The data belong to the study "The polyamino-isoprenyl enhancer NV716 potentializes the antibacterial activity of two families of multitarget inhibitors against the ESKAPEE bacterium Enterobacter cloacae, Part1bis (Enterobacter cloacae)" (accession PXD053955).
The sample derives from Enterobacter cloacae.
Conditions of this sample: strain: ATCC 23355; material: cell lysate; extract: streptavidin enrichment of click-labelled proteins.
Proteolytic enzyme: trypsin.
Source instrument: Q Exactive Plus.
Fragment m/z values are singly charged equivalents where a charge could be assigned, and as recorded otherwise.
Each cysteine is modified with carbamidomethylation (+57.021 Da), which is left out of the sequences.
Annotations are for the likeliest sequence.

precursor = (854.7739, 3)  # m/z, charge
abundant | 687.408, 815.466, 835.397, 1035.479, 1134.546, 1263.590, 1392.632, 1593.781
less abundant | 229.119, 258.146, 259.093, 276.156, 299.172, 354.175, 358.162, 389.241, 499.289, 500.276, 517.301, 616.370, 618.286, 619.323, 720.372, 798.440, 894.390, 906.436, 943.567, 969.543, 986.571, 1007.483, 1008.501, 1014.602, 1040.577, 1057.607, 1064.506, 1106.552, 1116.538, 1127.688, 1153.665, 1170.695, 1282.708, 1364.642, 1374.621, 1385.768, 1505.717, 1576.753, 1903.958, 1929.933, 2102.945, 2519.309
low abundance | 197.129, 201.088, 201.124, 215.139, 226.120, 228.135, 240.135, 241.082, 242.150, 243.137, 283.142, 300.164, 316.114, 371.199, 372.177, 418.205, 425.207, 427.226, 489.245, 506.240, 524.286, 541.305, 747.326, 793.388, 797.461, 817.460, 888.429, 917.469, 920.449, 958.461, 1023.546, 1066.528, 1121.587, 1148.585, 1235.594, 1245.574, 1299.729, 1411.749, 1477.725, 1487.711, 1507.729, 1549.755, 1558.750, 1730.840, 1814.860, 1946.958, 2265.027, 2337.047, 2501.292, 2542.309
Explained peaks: 1035.479 [b9], 1392.632 [b12], 1134.546 [b10], 1263.590 [b11], 815.466 [y7], 687.408 [y6], 835.397 [b7], 906.436 [b8], 1576.753 [b14], 517.301 [y4], 1040.577 [y9-NH3], 616.370 [y5], 969.543 [y8-NH3], 1057.607 [y9], 1505.717 [b13], 389.241 [y3], 798.440 [y7-NH3], 986.571 [y8], 276.156 [y2], 1929.933 [b17-NH3], 258.146 [y2-H2O], 500.276 [y4-NH3], 619.323 [b5], 259.093 [internal-EE], 1364.642 [a12], 720.372 [b6], 1106.552 [a10], 229.119 [internal-EV], 1153.665 [y10-NH3], 1007.483 [a9], 358.162 [internal-EVE], 499.289 [y4-H2O], 1282.708 [y11-NH3], 1374.621 [b12-H2O], 1116.538 [b10-H2O], 1170.695 [y10], 299.172 [internal-QAV], 1477.725 [a13], 1946.958 [b17], 1411.749 [y12-NH3], 888.429 [b8-H2O], 1245.574 [b11-H2O], 243.137 [internal-EL], 797.461 [y7-H2O], 201.124 [internal-SL], 228.135 [internal-VQ], 1299.729 [y11], 201.088 [internal-AE], 1235.594 [a11], 215.139 [internal-LT], 1730.840 [b15-NH3], 241.082 [internal-EE-H2O], 242.150 [internal-QI], 316.114 [internal-DAE], 418.205 [b7++], 1558.750 [b14-H2O], 197.129 [internal-LT-H2O], 1487.711 [b13-H2O], 506.240 [b4], 372.177 [internal-EEL]
Peptide call: DRFSLTDAEVEELAK[Carbamyl]QAVQIEK (very likely, 90%)
Modified residues: carbamylation on K15
Molecular formula: C110H180N30O40
Calculated monoisotopic mass: 2561.2973 Da
Mass error: +1.0 ppm
Bonds covered: 17 of 21
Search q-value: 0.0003